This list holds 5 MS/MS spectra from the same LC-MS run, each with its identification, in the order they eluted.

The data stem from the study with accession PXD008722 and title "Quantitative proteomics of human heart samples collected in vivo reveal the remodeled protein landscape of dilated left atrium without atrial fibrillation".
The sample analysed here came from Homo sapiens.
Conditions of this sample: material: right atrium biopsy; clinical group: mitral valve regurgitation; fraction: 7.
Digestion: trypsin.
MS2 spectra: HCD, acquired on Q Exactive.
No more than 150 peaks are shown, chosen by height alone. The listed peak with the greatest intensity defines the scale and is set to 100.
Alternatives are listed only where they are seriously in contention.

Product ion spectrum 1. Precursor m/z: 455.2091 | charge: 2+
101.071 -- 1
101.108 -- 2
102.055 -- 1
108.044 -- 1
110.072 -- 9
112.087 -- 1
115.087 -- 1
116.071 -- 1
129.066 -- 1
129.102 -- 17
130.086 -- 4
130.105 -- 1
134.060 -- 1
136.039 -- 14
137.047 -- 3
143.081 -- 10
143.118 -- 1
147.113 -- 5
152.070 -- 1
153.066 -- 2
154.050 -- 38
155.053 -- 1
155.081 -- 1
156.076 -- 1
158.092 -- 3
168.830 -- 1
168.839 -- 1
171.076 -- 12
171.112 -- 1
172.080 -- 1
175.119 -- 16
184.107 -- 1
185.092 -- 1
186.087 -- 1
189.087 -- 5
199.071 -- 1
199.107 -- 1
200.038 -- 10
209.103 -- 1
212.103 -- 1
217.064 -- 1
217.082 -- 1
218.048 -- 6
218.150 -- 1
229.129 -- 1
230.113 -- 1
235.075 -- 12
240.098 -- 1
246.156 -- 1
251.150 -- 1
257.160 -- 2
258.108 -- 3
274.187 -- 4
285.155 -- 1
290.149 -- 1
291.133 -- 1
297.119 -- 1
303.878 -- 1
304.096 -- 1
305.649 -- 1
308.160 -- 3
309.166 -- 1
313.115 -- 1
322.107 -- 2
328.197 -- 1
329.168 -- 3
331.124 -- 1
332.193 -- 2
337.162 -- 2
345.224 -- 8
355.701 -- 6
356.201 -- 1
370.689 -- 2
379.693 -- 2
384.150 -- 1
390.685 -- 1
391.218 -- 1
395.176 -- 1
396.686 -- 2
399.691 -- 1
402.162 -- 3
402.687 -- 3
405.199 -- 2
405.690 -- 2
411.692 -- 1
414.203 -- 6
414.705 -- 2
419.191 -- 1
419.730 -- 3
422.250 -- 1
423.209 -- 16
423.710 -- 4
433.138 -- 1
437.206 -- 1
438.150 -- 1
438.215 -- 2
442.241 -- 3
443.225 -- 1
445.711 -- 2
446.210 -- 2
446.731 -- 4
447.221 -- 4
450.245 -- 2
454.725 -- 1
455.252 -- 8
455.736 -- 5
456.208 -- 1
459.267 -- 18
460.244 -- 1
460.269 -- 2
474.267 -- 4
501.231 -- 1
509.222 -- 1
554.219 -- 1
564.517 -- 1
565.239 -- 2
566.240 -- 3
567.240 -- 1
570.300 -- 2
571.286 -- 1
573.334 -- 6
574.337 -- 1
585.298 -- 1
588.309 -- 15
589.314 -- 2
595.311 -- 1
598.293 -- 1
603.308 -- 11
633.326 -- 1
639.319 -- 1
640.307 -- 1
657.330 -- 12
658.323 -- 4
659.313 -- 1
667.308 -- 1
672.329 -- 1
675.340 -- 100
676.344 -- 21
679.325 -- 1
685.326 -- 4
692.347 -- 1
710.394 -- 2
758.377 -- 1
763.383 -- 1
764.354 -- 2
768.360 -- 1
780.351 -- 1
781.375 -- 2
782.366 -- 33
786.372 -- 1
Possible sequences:
1. SM[Oxidation]SENAVR 99%
Elemental formula: C34H60N12O15S; Calculated monoisotopic mass: 908.4022 Da; Explained intensity: 49%; Observed mass: 908.404 Da
Explained peaks:
675.340  y6
676.344  y6 isotope
459.267  y4
175.119  y1
423.209  p-CH4SO++
588.309  y5
657.330  y6-H2O
171.076  b2-CH4SO
235.075  b2
345.224  y3
189.087  internal SE-CO
423.710  p-CH4SO++ isotope
274.187  y2
402.162  internal SENA
442.241  y4-NH3
329.168  y6-H2O++
258.108  b3-CH4SO
402.687  y7-H2O++
158.092  y1-NH3
379.693  y7-CH4SO++
257.160  y2-NH3
570.300  y5-H2O
589.314  y5 isotope
322.107  b3
460.269  y4 isotope
331.124  internal SEN
304.096  b3-H2O
328.197  y3-NH3
102.055  immonium E
411.692  y7++
758.377  y7-CH4SO
217.082  internal SE
112.087  immonium R-NH3
199.071  internal SE-H2O
571.286  y5-NH3
186.087  internal NA
171.112  internal AV
285.155  internal NAV
313.115  internal SEN-H2O
143.118  internal AV-CO
172.080  b2-CH4SO isotope
217.064  b2-H2O
433.138  b4-H2O

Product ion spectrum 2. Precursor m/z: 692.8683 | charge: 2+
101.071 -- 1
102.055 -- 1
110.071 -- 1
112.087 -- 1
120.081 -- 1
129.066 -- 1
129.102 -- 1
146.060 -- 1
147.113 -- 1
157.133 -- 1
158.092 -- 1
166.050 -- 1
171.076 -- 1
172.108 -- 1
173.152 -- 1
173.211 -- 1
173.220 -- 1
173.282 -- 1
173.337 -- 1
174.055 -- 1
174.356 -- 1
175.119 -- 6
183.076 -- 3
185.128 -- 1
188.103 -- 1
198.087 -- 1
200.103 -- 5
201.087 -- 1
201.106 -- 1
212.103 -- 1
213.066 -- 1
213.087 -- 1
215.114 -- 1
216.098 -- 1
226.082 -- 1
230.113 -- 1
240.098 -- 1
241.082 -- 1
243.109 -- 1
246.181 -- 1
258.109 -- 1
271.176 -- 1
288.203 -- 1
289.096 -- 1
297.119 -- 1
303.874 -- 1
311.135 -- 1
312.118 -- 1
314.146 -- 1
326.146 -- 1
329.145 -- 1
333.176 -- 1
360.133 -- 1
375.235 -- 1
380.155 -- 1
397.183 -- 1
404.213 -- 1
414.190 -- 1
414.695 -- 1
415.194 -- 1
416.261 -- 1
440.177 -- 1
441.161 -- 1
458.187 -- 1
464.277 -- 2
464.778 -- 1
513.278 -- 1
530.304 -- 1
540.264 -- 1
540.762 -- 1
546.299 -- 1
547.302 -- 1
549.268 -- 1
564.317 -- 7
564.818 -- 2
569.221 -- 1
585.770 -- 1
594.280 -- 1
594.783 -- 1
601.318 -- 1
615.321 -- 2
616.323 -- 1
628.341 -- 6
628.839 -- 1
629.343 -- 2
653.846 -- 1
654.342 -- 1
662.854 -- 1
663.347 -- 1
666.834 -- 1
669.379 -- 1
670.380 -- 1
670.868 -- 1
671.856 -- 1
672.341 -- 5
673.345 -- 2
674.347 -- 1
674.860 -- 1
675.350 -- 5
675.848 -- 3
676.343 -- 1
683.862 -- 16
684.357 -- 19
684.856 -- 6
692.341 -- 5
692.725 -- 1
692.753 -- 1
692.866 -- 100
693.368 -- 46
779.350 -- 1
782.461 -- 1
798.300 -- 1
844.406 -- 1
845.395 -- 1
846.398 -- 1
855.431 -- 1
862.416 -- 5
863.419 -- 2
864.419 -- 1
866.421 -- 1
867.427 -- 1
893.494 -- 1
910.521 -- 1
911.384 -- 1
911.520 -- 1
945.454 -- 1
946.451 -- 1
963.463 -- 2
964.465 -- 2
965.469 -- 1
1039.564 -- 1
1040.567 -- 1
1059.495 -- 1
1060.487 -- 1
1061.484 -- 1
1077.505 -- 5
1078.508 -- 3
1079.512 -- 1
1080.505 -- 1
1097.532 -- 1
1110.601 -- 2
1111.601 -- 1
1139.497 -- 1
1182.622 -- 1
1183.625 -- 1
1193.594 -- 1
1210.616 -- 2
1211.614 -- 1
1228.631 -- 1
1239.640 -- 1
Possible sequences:
1. QEAEQLRNQIR 99%
Elemental formula: C56H97N21O20; Calculated monoisotopic mass: 1383.7219 Da; Explained intensity: 71%; Observed mass: 1383.722 Da
Explained peaks:
692.866  p++
693.368  p++ isotope
684.357  p-NH3++
683.862  p-H2O++
564.317  y9++
684.856  p-NH3++ isotope
175.119  y1
183.076  internal EA-H2O
564.818  y9++ isotope
464.277  y7++
1210.616  b10
1110.601  y9-NH3
530.304  y4
669.379  y5-NH3
1182.622  a10
288.203  y2
782.461  y6-NH3
258.109  b2
910.521  y7-NH3
1039.564  y8-NH3
1097.532  b9
101.071  a1
329.145  b3
230.113  a2
312.118  b3-NH3
201.087  internal EA
1211.614  b10 isotope
158.092  y1-NH3
240.098  b2-H2O
441.161  b4-NH3
440.177  b4-H2O
464.778  y7++ isotope
1239.640  y10-NH3
241.082  b2-NH3
458.187  b4
540.264  b9-H2O++
1111.601  y9-NH3 isotope
855.431  b7
1183.625  a10 isotope
271.176  y2-NH3
243.109  internal NQ
416.261  y3
311.135  b3-H2O
1193.594  b10-NH3
513.278  y4-NH3
1040.567  y8-NH3 isotope
540.762  b9-H2O++ isotope
911.520  y7-NH3 isotope
569.221  b5-NH3
102.055  immonium E
549.268  b9++
112.087  immonium R-NH3
670.380  y5-NH3 isotope
215.114  internal NQ-CO

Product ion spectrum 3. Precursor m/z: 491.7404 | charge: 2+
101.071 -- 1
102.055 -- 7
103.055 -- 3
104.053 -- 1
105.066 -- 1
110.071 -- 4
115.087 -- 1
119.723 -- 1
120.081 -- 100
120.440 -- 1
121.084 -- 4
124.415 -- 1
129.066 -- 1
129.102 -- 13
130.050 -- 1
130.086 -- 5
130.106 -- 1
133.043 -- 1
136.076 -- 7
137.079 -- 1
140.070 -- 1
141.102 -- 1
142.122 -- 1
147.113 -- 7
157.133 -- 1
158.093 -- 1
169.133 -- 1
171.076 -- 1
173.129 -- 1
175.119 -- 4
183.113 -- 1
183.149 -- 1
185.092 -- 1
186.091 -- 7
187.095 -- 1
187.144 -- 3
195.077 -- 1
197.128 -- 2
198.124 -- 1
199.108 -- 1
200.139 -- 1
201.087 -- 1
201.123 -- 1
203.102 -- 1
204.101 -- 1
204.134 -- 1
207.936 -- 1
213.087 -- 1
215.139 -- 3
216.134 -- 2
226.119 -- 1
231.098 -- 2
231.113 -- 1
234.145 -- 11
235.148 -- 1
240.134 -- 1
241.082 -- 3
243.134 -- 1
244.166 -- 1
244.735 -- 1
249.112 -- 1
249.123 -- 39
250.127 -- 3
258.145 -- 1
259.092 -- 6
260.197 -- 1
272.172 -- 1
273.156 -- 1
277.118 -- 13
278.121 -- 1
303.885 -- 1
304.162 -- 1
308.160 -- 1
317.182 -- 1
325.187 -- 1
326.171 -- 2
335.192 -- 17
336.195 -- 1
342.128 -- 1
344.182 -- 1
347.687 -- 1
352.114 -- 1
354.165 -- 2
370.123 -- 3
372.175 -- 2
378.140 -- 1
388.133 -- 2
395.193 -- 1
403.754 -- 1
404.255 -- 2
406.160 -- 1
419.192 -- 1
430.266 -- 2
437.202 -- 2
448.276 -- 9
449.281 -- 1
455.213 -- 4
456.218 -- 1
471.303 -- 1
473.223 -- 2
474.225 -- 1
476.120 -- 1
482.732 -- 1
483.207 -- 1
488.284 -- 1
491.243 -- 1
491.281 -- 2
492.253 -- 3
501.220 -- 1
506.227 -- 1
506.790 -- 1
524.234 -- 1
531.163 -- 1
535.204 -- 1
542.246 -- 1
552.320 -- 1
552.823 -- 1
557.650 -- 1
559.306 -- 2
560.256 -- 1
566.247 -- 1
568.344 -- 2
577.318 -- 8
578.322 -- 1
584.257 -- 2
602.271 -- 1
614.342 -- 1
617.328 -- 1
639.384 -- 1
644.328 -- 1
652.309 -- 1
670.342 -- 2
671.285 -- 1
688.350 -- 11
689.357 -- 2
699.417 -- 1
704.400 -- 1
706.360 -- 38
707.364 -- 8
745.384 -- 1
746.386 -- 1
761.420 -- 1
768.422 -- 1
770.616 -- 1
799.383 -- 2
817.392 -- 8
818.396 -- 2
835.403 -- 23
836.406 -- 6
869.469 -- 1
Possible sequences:
1. FEEELTSK 99%
Elemental formula: C43H67N9O17; Calculated monoisotopic mass: 981.4655 Da; Explained intensity: 80%; Observed mass: 981.466 Da
Explained peaks:
120.081  immonium F
249.123  a2
706.360  y6
835.403  y7
335.192  y3
129.102  y1-H2O
277.118  b2
234.145  y2
688.350  y6-H2O
448.276  y4
577.318  y5
817.392  y7-H2O
707.364  y6 isotope
147.113  y1
102.055  immonium E
259.092  internal EE
836.406  y7 isotope
130.086  y1-NH3
121.084  immonium F isotope
187.144  internal LT-CO
241.082  internal EE-H2O
250.127  a2 isotope
215.139  internal LT
370.123  internal EEE-H2O
388.133  internal EEE
689.357  y6-H2O isotope
559.306  y5-H2O
216.134  y2-H2O
326.171  internal ELT-H2O
197.128  internal LT-H2O
372.175  internal EEL
818.396  y7-H2O isotope
231.098  internal EE-CO
430.266  y4-H2O
473.223  internal EELT
354.165  internal EEL-H2O
317.182  y3-H2O
336.195  y3 isotope
578.322  y5 isotope
406.160  b3
243.134  internal EL
130.106  y1-H2O isotope
449.281  y4 isotope
535.204  b4
278.121  b2 isotope
501.220  internal EEEL
344.182  internal ELT
482.732  p-H2O++
235.148  y2 isotope

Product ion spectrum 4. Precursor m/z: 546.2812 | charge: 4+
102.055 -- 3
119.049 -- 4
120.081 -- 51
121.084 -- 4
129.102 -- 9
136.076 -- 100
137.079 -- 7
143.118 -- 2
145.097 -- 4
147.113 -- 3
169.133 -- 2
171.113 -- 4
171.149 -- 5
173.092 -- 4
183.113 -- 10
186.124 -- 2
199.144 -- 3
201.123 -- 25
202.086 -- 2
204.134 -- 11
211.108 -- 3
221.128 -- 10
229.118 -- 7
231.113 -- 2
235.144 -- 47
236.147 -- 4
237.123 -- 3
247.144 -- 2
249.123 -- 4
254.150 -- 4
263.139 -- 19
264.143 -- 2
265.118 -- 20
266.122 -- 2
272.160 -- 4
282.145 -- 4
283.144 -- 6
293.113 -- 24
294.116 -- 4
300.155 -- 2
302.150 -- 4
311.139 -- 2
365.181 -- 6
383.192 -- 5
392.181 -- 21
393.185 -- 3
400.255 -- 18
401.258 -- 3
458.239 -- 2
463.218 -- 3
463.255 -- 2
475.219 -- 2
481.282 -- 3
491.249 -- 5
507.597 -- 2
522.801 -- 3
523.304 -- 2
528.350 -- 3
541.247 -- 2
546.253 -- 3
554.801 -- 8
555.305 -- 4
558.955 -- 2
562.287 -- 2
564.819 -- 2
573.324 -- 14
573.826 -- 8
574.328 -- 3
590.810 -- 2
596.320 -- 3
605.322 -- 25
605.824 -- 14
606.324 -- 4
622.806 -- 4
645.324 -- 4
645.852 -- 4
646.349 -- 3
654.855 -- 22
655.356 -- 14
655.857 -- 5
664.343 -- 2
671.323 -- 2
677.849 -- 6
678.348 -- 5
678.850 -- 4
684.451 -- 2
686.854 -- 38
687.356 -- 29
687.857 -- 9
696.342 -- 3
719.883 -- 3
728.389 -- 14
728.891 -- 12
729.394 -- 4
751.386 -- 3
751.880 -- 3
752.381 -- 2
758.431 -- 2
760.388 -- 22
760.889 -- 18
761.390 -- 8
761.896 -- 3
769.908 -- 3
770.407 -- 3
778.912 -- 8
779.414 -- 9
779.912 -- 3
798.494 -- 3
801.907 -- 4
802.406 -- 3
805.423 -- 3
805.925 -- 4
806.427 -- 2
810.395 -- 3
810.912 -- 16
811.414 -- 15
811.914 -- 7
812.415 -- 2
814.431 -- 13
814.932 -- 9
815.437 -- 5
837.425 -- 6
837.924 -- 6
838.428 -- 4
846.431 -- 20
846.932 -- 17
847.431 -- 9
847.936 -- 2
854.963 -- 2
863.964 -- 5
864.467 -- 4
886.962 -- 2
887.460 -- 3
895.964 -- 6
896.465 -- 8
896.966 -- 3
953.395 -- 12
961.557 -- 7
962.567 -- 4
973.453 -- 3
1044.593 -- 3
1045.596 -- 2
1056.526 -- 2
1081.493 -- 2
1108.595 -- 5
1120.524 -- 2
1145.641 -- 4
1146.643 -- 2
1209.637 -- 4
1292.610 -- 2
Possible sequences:
1. VYEVATFYTM[Oxidation]YNRKPVGK 99%
Elemental formula: C101H152N24O28S; Calculated monoisotopic mass: 2181.0929 Da; Explained intensity: 89%; Observed mass: 2181.096 Da
Explained peaks:
136.076  immonium Y
120.081  immonium F
235.144  a2
686.854  y11++
687.356  y11++ isotope
605.322  y10++
201.123  internal EV-CO
293.113  internal YE
654.855  y11-CH4SO++
760.388  y12++
392.181  b3
265.118  internal YT
846.431  y14++
263.139  b2
400.255  y4
760.889  y12++ isotope
846.932  y14++ isotope
810.912  y13++
811.414  y13++ isotope
573.324  y10-CH4SO++
605.824  y10++ isotope
655.356  y11-CH4SO++ isotope
728.389  y12-CH4SO++
814.431  y14-CH4SO++
728.891  y12-CH4SO++ isotope
204.134  y2
221.128  internal TF-CO
814.932  y14-CH4SO++ isotope
687.857  y11++ 2nd isotope
779.414  y13-CH4SO++ isotope
129.102  y1-H2O
847.431  y14++ 2nd isotope
778.912  y13-CH4SO++
573.826  y10-CH4SO++ isotope
554.801  y9++
761.390  y12++ 2nd isotope
896.465  y15++ isotope
137.079  immonium Y isotope
229.118  internal EV
961.557  y8
811.914  y13++ 2nd isotope
895.964  y15++
283.144  internal FY-CO
837.425  y14-H2O++
677.849  y11-H2O++
837.924  y14-H2O++ isotope
655.857  y11-CH4SO++ 2nd isotope
491.249  b4
815.437  y14-CH4SO++ 2nd isotope
1108.595  y9
863.964  y15-CH4SO++
678.348  y11-H2O++ isotope
645.324  b6-H2O
801.907  y13-H2O++
249.123  internal TF
729.394  y12-CH4SO++ 2nd isotope
606.324  y10++ 2nd isotope
236.147  a2 isotope
294.116  internal YE isotope
272.160  internal VAT
171.113  internal VA
282.145  internal EVA-H2O
145.097  internal AT-CO
864.467  y15-CH4SO++ isotope
254.150  internal PVG
173.092  internal AT
1209.637  y10
678.850  y11-H2O++ 2nd isotope
121.084  immonium F isotope
838.428  y14-H2O++ 2nd isotope
1145.641  y10-CH4SO
555.305  y9++ isotope
962.567  y8 isotope
1044.593  y9-CH4SO
463.218  internal YEVA
802.406  y13-H2O++ isotope
147.113  y1
896.966  y15++ 2nd isotope
751.880  y12-NH3++
211.108  internal EV-H2O
102.055  immonium E
401.258  y4 isotope
596.320  y10-H2O++
393.185  b3 isotope
798.494  y7
751.386  y12-H2O++
522.801  y9-CH4SO++
528.350  y5
779.912  y13-CH4SO++ 2nd isotope
237.123  internal YT-CO
574.328  y10-CH4SO++ 2nd isotope
481.282  y8++
761.896  y12++ 3rd isotope
887.460  y15-NH3++
810.395  b7
300.155  internal EVA
143.118  internal VA-CO
186.124  y2-H2O
266.122  internal YT isotope
684.451  y6
311.139  internal FY
463.255  a4
523.304  y9-CH4SO++ isotope
886.962  y15-H2O++
264.143  b2 isotope
1045.596  y9-CH4SO isotope
562.287  b5
847.936  y14++ 3rd isotope
1146.643  y10-CH4SO isotope
752.381  y12-NH3++ isotope
812.415  y13++ 3rd isotope
231.113  internal TF-H2O
458.239  y11+++

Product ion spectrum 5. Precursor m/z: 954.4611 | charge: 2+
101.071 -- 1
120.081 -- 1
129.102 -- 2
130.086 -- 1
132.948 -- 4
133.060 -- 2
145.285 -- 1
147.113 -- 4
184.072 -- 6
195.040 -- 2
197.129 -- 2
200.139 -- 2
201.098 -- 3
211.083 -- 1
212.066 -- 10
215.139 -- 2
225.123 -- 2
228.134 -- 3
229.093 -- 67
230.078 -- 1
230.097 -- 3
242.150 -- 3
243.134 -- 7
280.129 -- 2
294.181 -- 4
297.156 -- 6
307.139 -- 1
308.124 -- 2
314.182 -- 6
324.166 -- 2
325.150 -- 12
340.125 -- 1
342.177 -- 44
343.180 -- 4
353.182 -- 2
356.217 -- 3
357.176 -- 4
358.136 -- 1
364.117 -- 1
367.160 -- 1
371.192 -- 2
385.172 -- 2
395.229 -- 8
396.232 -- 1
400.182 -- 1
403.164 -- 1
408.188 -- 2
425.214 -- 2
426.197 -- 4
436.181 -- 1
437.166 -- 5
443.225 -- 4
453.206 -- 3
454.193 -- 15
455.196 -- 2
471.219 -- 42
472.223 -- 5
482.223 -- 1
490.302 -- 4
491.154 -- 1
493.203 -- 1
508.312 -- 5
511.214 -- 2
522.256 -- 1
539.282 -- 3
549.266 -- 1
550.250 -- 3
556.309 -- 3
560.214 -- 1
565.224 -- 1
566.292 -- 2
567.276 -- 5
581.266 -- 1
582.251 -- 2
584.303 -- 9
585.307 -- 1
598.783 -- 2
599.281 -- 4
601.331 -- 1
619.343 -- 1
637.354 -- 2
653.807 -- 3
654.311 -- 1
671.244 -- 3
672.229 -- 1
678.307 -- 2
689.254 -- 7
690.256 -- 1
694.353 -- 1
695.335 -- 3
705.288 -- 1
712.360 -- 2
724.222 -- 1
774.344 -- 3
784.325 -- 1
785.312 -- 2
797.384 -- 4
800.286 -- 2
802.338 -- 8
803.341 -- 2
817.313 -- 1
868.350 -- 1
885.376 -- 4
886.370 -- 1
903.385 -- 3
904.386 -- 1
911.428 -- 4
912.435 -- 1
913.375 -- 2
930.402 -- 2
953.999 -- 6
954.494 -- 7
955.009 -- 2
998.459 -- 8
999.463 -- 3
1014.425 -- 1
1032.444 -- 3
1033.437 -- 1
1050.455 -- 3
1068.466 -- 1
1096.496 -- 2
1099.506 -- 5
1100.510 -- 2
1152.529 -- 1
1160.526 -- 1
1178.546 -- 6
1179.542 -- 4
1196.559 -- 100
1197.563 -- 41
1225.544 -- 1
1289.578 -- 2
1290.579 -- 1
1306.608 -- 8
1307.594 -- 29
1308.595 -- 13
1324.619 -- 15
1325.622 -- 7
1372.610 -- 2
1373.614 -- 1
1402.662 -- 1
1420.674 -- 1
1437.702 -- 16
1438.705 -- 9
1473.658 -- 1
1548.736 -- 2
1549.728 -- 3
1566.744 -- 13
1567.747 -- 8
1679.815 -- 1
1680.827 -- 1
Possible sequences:
1. NNIEIQPTSNC[Carbamidomethyl]EITFK 99%
Elemental formula: C81H130N22O29S; Calculated monoisotopic mass: 1906.9095 Da; Explained intensity: 82%; Observed mass: 1906.908 Da
Explained peaks:
1196.559  y10
229.093  b2
342.177  b3
471.219  b4
1197.563  y10 isotope
1307.594  y11-NH3
1437.702  y12
454.193  b4-NH3
1324.619  y11
1566.744  y13
1308.595  y11-NH3 isotope
325.150  b3-NH3
212.066  b2-NH3
584.303  b5
1438.705  y12 isotope
1306.608  y11-H2O
395.229  y3
1567.747  y13 isotope
998.459  y8
243.134  internal IE
689.254  internal PTSNC[Carbamidomethyl]E
1325.622  y11 isotope
314.182  a3
1178.546  y10-H2O
508.312  y4
472.223  b4 isotope
567.276  b5-NH3
1099.506  y9
357.176  internal NIE
1179.542  y10-H2O isotope
797.384  y6
911.428  y7
490.302  y4-H2O
147.113  y1
343.180  b3 isotope
294.181  y2
599.281  y10++ isotope
443.225  a4
201.098  a2
556.309  a5
453.206  b4-H2O
1549.728  y13-NH3
228.134  internal NI
356.217  internal IEI
653.807  y11-H2O++
230.097  b2 isotope
242.150  internal IQ
999.463  y8 isotope
695.335  b6-NH3
598.783  y10++
637.354  y5
1548.736  y13-H2O
324.166  b3-H2O
353.182  internal EIQ-H2O
215.139  internal IT
712.360  b6
225.123  internal IE-H2O
371.192  internal EIQ
566.292  b5-H2O
1100.510  y9 isotope
129.102  y1-H2O
200.139  internal NI-CO
455.196  b4-NH3 isotope
197.129  internal IT-H2O
101.071  immonium Q
400.182  internal PTSN
585.307  b5 isotope
560.214  internal PTSNC[Carbamidomethyl]
1679.815  y14
130.086  y1-NH3
654.311  y11-H2O++ isotope
694.353  b6-H2O
1420.674  y12-NH3
491.154  internal SNC[Carbamidomethyl]E
912.435  y7 isotope
211.083  b2-H2O
403.164  internal C[Carbamidomethyl]EI
396.232  y3 isotope
690.256  internal PTSNC[Carbamidomethyl]E isotope
619.343  y5-H2O
1680.827  y14 isotope
120.081  immonium F